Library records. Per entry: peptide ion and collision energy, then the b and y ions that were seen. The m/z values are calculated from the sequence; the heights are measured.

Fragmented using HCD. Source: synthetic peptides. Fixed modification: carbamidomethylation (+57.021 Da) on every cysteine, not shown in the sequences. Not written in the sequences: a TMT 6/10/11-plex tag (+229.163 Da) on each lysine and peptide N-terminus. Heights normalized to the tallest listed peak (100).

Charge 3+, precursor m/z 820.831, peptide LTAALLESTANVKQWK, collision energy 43
343.254 70 b1+
376.276 56 y1+
444.302 47 b2+
515.339 61 b3+
524.339 11 y4++
562.355 42 y2+
573.874 6 y5++
586.376 100 b4+
630.895 7 y6++
666.414 4 y7++
690.414 28 y3+
699.460 81 b5+
716.937 4 y8++
760.453 7 y9++
812.544 25 b6+
824.975 4 y10++
881.517 2 y11++
886.040 3 b13++
938.059 3 y12++
941.587 20 b7+
950.069 3 b14++
973.577 3 y13++
1009.096 2 y14++
1028.619 5 b8+
1047.672 12 y4+
1059.620 2 y15++
1129.667 2 b9+
1146.740 3 y5+
1200.704 2 b10+
1260.783 3 y6+
1314.747 4 b11+
1331.820 2 y7+
1413.815 2 b12+
1432.868 1 y8+
1519.900 2 y9+

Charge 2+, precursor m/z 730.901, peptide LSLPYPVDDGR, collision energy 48
175.119 30 y1+
232.140 100 y2+
343.254 39 b1+
347.167 35 y3+
430.286 61 b2+
462.194 3 y4+
543.370 32 b3+
640.423 3 b4+
658.315 8 y6+
803.486 6 b5+
918.432 6 y8+
1118.548 2 y10+

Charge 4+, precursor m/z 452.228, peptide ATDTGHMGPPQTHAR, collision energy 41
175.119 42 y1+
192.111 14 y3++
246.156 26 y2+
301.207 14 b1+
355.191 6 y6++
383.215 23 y3+
402.255 9 b2+
403.717 11 y7++
406.709 71 b6++
472.229 16 b7++
484.263 35 y4+
500.740 66 b8++
517.282 61 b3+
612.321 13 y5+
618.330 19 b4+
675.351 100 b5+
709.374 35 y6+
806.427 3 y7+
812.410 11 b6+
863.448 6 y8+
1000.472 3 b8+